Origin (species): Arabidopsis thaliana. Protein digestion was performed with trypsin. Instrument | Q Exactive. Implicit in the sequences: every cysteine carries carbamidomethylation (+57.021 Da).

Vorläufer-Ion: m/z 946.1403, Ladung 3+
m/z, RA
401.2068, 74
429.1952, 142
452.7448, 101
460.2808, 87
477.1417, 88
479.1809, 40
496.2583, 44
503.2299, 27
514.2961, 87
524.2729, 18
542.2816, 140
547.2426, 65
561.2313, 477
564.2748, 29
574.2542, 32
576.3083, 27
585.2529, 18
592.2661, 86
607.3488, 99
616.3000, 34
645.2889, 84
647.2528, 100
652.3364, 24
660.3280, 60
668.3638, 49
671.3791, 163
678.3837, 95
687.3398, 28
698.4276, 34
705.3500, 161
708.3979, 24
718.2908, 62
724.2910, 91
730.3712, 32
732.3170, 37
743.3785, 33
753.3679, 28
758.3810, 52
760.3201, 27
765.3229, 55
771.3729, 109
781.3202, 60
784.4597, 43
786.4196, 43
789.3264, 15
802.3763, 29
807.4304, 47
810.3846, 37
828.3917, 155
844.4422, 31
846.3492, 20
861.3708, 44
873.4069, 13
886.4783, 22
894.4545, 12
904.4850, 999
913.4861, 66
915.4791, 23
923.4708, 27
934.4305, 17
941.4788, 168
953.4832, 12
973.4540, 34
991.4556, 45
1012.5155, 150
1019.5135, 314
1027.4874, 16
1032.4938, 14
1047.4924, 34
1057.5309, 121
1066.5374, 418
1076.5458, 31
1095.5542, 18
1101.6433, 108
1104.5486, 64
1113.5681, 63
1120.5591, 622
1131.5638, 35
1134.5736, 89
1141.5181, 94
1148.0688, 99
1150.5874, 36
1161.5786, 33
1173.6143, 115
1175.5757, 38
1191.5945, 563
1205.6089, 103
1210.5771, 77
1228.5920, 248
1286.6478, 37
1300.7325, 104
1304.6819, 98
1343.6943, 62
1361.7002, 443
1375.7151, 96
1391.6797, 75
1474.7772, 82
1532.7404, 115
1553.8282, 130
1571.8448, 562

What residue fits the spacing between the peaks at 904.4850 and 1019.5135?
The gap equals 115.0285 and corresponds to aspartate (D), which has a residue mass of 115.0269.

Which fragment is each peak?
{"y4": 460.2808, "y5": 607.3488, "y6": 678.3837, "y7": 807.4304, "y8": 904.4850, "y8++": 452.7448, "y9": 1019.5135, "y10": 1120.5591, "y11": 1191.5945, "y12": 1304.6819, "y13": 1361.7002, "y14": 1474.7772, "y15": 1571.8448, "y15++": 786.4196, "y21++": 1066.5374, "y22++": 1148.0688, "b4": 429.1952, "b5": 542.2816, "b6": 705.3500, "b15": 1532.7404, "y8-H2O": 886.4783, "y13-H2O": 1343.6943, "y15-H2O": 1553.8282, "y21-H2O++": 1057.5309, "b5-H2O": 524.2729, "b6-H2O": 687.3398, "a4": 401.2068, "int. PGGSFD": 561.2313, "int. PEAFAE": 645.2889}

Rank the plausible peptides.
AEDLLYPGGSFDPLGLATDPEAFAELK
How sure: 0.99